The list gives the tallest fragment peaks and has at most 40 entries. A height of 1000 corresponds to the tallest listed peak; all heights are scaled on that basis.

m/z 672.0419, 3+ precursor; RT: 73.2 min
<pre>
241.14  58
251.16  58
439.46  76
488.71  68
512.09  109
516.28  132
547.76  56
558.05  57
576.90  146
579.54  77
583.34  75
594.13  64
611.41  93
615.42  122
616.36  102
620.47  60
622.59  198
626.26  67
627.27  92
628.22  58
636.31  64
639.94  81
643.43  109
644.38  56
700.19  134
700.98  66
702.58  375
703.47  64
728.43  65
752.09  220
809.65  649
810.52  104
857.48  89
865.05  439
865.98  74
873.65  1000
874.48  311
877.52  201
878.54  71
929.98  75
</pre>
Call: (+42.01)-LLQDVC(+57.02)GPLVPLHELIR (confidence 75%); or anything else (confidence 25%)
Ion assignments:
mz,ion
873.65,y15(2+)
809.65,y14(2+)
702.58,y12(2+)
752.09,y13(2+)
877.52,y7
622.59,y11(2+)
512.09,b4
611.41,b5
439.46,y7(2+)
929.98,y16(2+)
878.54,y7 13C
488.71,y8(2+)
620.47,y16(3+)
241.14,a2
251.16,b2-18

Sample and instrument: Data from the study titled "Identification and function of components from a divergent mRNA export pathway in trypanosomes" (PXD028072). This one is from Trypanosoma cruzi Dm28c. The sample: strain: Dm28c; genotype: wild type. The sample was digested using trypsin. The spectra were recorded on LTQ Orbitrap XL ETD. Fragment masses are of low resolution, good to about 0.5 m/z.